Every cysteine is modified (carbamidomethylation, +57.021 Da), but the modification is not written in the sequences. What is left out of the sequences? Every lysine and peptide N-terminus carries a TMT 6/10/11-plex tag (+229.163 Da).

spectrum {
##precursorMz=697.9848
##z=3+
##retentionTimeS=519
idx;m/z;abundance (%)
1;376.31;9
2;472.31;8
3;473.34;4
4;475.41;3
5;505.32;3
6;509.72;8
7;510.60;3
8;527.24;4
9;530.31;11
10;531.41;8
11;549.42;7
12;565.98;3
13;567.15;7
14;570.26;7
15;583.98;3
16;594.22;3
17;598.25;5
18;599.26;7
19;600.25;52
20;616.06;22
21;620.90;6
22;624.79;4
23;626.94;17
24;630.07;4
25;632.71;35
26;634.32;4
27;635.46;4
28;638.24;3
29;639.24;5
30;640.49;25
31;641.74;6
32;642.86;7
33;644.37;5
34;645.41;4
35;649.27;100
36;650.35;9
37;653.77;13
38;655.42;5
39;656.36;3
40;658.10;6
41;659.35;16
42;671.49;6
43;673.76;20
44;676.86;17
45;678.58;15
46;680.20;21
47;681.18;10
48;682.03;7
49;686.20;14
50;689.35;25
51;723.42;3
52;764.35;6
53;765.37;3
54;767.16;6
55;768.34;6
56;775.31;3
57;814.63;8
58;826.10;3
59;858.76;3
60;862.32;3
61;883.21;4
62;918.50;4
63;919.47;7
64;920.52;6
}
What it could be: {"HCAPS(ph)PDRSPELSSSR": "strong"}
PTMs: phosphorylation on S5
Elemental formula: C79[13C]4H136N26[15N]O32PS
Calculated monoisotopic mass: 2090.9408 Da
Matched intensity: 13%
Backbone bonds with an ion: 5 of 15
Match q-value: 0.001
Organism: Homo sapiens
Measured neutral mass: 2090.933 Da
Order not shown by the fragments: H1-C2, P4-D7, R8-S9, E11-R16
Fragment matches: 678.58 [y6] | 775.31 [y7] | 509.72 [y9²⁺] | 527.24 [b2] | 598.25 [b3] | 472.31 [b10³⁺] | 814.63 [y15-H3PO4²⁺] | 764.35 [b5-H3PO4] | 723.42 [b11-H3PO4²⁺] | 616.06 [y11²⁺ or b8²⁺] | 765.37 [b5-H3PO4 isotope]

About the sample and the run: Sampled organism(s): Homo sapiens. Experimental condition: strain: HEK293T; material: cells; extract: phosphopeptide enrichment (Fe-NTA); fraction: 3. Digestion: trypsin. Note that the data were acquired on Orbitrap Fusion Lumos with CID fragmentation. Low-resolution MS/MS; allow 0.5 m/z on fragment masses.